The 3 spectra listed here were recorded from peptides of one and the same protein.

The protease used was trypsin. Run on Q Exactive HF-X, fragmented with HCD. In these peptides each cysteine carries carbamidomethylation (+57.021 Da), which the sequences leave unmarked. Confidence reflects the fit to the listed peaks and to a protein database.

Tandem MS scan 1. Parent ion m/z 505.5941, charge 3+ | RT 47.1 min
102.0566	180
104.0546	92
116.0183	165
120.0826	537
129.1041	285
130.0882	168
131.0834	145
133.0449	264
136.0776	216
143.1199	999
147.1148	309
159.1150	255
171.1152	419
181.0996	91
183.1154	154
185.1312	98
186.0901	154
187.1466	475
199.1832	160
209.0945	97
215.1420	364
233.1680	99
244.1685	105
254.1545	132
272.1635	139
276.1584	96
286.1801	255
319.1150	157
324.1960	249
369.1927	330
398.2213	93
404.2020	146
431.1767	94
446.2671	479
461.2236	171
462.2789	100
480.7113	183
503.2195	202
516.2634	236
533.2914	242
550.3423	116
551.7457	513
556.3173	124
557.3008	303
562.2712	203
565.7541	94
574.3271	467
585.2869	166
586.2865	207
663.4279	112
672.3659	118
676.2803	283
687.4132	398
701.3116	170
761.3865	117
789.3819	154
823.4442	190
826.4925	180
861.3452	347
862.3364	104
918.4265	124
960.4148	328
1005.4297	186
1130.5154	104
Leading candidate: GITLAVVCDGMGGHK
Confidence: confident
Fragment ions: 104.05: M immonium; 129.10: y1-H2O; 130.09: y1-NH3; 133.04: C(cam) immonium; 143.12: a2; 147.11: y1; 171.12: b2; 244.17: a3; 254.15: b3-H2O; 272.16: b3; 286.18: TLA internal; 398.22: y4; 431.18: y8²⁺; 480.71: y9²⁺; 586.29: y6; 701.31: y7; 861.35: y8; 960.41: y9; 1130.52: y11

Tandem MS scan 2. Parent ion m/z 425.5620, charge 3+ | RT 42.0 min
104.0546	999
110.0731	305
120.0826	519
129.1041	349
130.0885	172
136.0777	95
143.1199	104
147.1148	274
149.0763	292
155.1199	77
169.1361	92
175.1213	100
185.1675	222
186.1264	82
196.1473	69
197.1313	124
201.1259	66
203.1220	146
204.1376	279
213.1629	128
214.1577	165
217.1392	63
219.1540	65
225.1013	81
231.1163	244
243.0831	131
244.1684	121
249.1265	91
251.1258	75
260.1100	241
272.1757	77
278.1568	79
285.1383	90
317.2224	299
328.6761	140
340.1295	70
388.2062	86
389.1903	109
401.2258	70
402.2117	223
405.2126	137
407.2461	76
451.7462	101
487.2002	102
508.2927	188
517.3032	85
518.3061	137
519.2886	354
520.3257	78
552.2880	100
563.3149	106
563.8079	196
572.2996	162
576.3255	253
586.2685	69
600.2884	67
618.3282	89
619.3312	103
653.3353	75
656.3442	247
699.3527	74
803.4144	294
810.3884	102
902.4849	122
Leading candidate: MQIVFHSDIGK
Confidence: confident
Fragment ions: 104.05: M immonium; 110.07: H immonium; 120.08: F immonium; 129.10: y1-H2O; 130.09: y1-NH3; 147.11: y1; 185.17: IV-CO internal; 186.13: y2-H2O; 204.14: y2; 213.16: IV internal; 225.10: HS internal; 243.08: b2-NH3; 260.11: b2; 285.14: FH internal; 317.22: y3; 328.68: y6²⁺; 340.13: HSD internal; 402.21: y7²⁺; 451.75: y8²⁺; 487.20: FHSD internal; 508.29: y9²⁺; 519.29: y5; 563.31: y10-H2O²⁺; 563.81: y10-NH3²⁺; 619.33: b5; 656.34: y6; 803.41: y7; 902.48: y8

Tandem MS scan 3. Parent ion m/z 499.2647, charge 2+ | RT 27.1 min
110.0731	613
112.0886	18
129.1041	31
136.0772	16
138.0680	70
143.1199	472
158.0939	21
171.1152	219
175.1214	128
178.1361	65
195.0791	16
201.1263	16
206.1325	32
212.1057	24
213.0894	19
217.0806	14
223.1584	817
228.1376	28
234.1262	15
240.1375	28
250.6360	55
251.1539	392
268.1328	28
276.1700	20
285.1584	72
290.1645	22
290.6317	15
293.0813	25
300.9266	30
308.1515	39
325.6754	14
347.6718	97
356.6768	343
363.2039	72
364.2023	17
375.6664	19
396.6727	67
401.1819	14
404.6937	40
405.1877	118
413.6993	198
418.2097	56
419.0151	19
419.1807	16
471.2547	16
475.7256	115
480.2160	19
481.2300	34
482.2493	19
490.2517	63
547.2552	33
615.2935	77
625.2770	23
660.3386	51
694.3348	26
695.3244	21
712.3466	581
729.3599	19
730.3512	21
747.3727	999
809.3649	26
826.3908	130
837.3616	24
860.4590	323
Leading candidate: HISIENER
Confidence: confident
Fragment ions: 110.07: H immonium; 112.09: R-NH3 immonium; 158.09: y1-NH3; 175.12: y1; 201.13: IS internal; 223.16: a2; 251.15: b2; 401.18: y3-NH3; 418.21: y3; 547.26: y4; 660.34: y5; 729.36: y6-H2O; 730.35: y6-NH3; 747.37: y6; 860.46: y7

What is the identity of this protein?
protein-serine/threonine phosphatase (CKN69_10850, A0A2R8A1A0, Carnobacterium divergens).

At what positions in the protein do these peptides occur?
MQIVFHSDIGK (1-11), GITLAVVCDGMGGHK (28-42), HISIENER (77-84).

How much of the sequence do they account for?
The sequence coverage is 34 of 247 residues, equal to 14%.